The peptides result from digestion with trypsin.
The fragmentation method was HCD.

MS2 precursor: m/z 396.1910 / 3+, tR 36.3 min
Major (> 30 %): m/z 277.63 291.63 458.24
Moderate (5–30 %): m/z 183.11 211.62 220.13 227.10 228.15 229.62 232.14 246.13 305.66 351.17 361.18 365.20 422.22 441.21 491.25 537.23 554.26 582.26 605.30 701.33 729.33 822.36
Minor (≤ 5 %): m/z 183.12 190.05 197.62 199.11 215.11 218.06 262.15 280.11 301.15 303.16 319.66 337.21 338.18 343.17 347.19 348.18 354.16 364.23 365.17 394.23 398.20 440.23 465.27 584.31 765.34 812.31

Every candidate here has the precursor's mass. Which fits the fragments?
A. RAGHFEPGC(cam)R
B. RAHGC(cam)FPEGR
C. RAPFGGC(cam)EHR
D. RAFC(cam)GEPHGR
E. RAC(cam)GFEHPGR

Choice B (RAHGC(cam)FPEGR). b and y ions matched in the spectrum: 5 for A, 17 for B, 1 for C, 2 for D and 2 for E.

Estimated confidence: confident
Fragment ions: y2+ = 232.14 | y3+ = 361.18 | y4+ = 458.24 | y4++ = 229.62 | y5+ = 605.30 | y5++ = 303.16 | y6+ = 765.34 | y7+ = 822.36 | b2+ = 228.15 | b3+ = 365.20 | b3++ = 183.11 | b4+ = 422.22 | b4++ = 211.62 | b5+ = 582.26 | b5++ = 291.63 | b6+ = 729.33 | b6++ = 365.17 | y2-NH3+ = 215.11 | y3-H2O+ = 343.17 | y4-H2O+ = 440.23 | y4-NH3+ = 441.21 | b3-H2O+ = 347.19 | b3-NH3+ = 348.18 | a3+ = 337.21 | a4+ = 394.23 | a5+ = 554.26 | a6+ = 701.33 | int. PE-CO = 199.11 | int. GC(cam) = 218.06 | int. PE = 227.10